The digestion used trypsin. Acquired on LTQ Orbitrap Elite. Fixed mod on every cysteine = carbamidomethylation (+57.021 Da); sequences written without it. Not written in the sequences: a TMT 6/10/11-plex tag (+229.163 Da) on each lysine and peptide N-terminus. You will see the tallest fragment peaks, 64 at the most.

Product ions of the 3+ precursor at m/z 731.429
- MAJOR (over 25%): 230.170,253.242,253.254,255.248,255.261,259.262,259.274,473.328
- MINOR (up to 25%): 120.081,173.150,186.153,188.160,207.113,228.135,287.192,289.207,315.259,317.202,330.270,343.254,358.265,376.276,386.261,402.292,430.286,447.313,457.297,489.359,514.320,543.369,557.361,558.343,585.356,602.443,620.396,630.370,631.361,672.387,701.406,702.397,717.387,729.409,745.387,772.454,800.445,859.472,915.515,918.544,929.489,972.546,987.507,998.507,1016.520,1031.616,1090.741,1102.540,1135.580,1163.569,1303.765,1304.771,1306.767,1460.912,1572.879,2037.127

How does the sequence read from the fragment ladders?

For the precursor at m/z 731.429 in charge state 3+, the neutral mass is 2191.265 Da.

y series from the C-terminal end, starting value H2O + H+ (19.018):
y1 376.276: +357.258 = K(+229.16)
y2 473.328: +97.052 = P
y3 620.396: +147.068 = F
y5 1090.741: +470.345 = a mass that would fit K(+229.16) + L/I
Taking the last y ion from MH+ leaves 1101.53 = an unread stretch

Stepping through the b ions from the N-terminus, beginning from a proton (1.007):
b1 287.192: +286.185 = G with the terminal +229.16
b2 386.261: +99.069 = V
b3 457.297: +71.036 = A
b4 514.320: +57.023 = G
b5 585.356: +71.036 = A
b6 745.387: +160.031 = C(+57.02)
b8 987.507: +242.120 = a mass that would fit E + L/I, or N + Q
b9 1102.540: +115.033 = D
b11 1572.879: +470.339 = a mass that would fit K(+229.16) + L/I
Last b -> MH+ - H2O (whole peptide): 601.38 = an unread stretch

Reading, N- to C-terminus: GVAGAC(242.120 Da)D(470.339 Da)FPK (unresolved stretches are given as masses).

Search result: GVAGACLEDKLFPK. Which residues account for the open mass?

LE weighs 242.127, for the gap of 242.120.
K[+229.1629]L weighs 470.342, for the gap of 470.339.
The peptide's calculated mass is 2191.264 Da.

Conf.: 99%
Annotated peaks: 230.170 -> tag ion; 473.328 -> y2; 376.276 -> y1; 120.081 -> imm F; 1102.540 -> b9; 287.192 -> b1; 620.396 -> y3; 358.265 -> a2; 386.261 -> b2; 1090.741 -> y5; 585.356 -> b5; 457.297 -> b3; 745.387 -> b6; 514.320 -> b4; 1572.879 -> b11; 987.507 -> b8; 557.361 -> a5; 717.387 -> a6